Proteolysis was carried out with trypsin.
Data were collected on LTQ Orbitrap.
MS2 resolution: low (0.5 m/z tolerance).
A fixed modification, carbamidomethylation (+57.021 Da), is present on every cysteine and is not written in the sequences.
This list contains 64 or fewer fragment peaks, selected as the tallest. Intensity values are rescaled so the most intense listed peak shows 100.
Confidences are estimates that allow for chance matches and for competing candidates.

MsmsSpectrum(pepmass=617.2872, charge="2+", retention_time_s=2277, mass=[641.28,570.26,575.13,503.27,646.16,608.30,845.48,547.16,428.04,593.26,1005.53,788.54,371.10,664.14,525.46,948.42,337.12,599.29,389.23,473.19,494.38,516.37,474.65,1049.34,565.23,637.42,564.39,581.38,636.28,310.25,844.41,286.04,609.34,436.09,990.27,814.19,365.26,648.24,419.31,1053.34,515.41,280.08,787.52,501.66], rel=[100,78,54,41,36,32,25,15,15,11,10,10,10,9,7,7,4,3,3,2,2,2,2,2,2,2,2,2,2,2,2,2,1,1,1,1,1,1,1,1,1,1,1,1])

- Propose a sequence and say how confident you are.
  EVCGFAPYER[+6.0201]
ID confidence: 99%

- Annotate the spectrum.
  641.28  y5
570.26  y4
575.13  b5-H2O
503.27  y8^2
646.16  b6-H2O
608.30  parent-H2O^2
845.48  y7
428.04  b4-H2O
593.26  b5
1005.53  y8
788.54  y6
371.10  b3-H2O
664.14  b6
389.23  b3
473.19  y3
494.38  y8-H2O^2

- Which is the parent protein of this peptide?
  Large ribosomal subunit protein eL36 (Rpl36, P47964), residues 46 to 55.

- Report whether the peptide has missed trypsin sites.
  Missed cleavages: none.

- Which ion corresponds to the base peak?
  mz=641.28; ion=y5; description=the last 5 residues (APYER), charge 1+